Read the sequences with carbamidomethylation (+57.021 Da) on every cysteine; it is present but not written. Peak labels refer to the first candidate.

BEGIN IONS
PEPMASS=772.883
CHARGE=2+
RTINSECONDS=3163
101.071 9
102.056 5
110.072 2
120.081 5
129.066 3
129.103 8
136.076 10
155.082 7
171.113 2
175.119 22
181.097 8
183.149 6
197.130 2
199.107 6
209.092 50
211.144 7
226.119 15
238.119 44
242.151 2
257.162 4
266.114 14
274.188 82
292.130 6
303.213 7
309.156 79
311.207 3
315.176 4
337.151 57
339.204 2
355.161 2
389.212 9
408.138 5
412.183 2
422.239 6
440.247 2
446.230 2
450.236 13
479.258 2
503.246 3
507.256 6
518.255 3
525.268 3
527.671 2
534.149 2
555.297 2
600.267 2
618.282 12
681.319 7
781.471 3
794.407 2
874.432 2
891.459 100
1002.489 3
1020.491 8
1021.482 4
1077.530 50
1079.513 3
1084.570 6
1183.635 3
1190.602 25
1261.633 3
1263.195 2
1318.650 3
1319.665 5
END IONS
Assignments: 101.071 = int. GA-CO; 102.056 = a1; 129.066 = int. GA; 136.076 = imm Y; 155.082 = int. PG; 171.113 = int. LG; 175.119 = y1; 183.149 = int. PL-CO; 199.107 = a2; 209.092 = b2-H2O; 211.144 = int. PL; 226.119 = int. PGA; 242.151 = int. GAL; 257.162 = y2-NH3; 266.114 = b3-H2O; 274.188 = y2; 337.151 = b4-H2O; 339.204 = int. PGAL; 355.161 = b4; 389.212 = y3; 408.138 = int. YED; 446.230 = y7++; 450.236 = b5-H2O; 503.246 = int. EPLY; 507.256 = b6-H2O; 518.255 = y4; 525.268 = b6; 681.319 = y5; 794.407 = y6; 874.432 = y7-NH3; 891.459 = y7; 1002.489 = y8-H2O; 1020.491 = y8; 1077.530 = y9; 1190.602 = y10; 1261.633 = y11; 1318.650 = y12
Top hit: EPGALGEPLYEDVR
How sure: 0.99
Elemental formula: C68H105N17O24; Monoisotopic mass: 1543.7518 Da; Bonds covered: 12 of 13; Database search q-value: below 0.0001; Stretches of unproven order: E1-P2
Probably co-isolated: GVLGYCDEEIVSTDIIHDKR [z=3] - 303.213 = y2; 555.297 = y4; 781.471 = y6; 1084.570 = y9; 1183.635 = y10

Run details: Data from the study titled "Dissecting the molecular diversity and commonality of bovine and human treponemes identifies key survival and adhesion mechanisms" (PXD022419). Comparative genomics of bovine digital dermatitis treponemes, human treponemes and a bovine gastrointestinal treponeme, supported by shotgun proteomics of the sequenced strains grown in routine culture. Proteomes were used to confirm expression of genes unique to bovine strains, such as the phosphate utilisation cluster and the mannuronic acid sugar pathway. Sample details: material: cell pellet. Digestion enzyme: trypsin. Analysis was carried out on Q Exactive.